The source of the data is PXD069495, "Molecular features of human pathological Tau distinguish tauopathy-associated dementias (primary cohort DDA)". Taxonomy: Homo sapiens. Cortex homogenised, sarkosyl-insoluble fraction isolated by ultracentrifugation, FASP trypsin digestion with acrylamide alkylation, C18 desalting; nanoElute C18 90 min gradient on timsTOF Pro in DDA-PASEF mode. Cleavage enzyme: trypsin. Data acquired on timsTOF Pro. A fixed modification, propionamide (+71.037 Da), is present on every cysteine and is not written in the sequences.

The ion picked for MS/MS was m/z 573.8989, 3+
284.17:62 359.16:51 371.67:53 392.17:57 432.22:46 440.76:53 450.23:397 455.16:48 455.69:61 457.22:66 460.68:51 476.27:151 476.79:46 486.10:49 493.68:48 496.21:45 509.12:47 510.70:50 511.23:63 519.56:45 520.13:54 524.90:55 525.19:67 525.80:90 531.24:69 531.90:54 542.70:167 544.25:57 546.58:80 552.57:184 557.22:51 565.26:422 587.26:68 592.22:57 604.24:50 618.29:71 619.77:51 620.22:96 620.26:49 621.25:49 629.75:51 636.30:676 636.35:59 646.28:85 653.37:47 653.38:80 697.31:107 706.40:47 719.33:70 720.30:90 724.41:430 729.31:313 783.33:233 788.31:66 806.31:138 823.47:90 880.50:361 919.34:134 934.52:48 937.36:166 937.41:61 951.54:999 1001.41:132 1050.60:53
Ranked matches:
#1 DM[Oxidation]GYHVSMM[Oxidation]ADSTSR | very strong
Chemical formula: C67H106N20O27S3
Error: +2.9 ppm
Explained intensity: 46%
Cleavages seen: 8 of 14
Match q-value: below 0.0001
Protein: V-type proton ATPase catalytic subunit A (ATP6V1A, P38606)
Protein positions: 339-353
Stretches of unproven order: D1-M2, G3-H5, S12-R15
Annotation:
392.17,y7(2+)
432.22,y4-H2O
450.23,y4
457.22,int(GYHV)
542.70,b9(2+)
552.57,precursor-CH4SO(3+)
565.26,y5
592.22,a5
618.29,y6-H2O
620.22,b5
636.30,y6
697.31,y13-CH4SO(2+)
729.31,y13(2+)
783.33,y7
788.31,b7-H2O
806.31,b7
919.34,b8-H2O
937.36,b8
937.41,y9-CH4SO
1001.41,y9